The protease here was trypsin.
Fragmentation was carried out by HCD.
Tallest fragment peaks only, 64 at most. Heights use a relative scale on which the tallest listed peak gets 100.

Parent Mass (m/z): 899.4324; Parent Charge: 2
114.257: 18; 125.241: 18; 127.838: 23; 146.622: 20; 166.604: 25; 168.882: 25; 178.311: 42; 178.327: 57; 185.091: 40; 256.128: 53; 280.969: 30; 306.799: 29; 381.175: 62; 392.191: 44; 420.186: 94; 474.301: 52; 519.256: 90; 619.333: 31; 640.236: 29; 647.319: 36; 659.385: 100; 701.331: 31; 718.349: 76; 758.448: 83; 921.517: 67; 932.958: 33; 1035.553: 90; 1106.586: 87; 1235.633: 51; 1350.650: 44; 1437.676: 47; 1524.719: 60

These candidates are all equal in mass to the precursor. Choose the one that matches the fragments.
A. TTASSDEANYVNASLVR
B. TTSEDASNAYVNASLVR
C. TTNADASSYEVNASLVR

The answer is A. The number of matched b and y ions is 10 for A, 5 for B and 3 for C.

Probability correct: 0.99
Labelled peaks:
- y4, 474.301
- y6, 659.385
- y7, 758.448
- y8, 921.517
- y9, 1035.553
- y10, 1106.586
- y11, 1235.633
- y12, 1350.650
- y13, 1437.676
- y14, 1524.719
- b2-H2O, 185.091
- b3-H2O, 256.128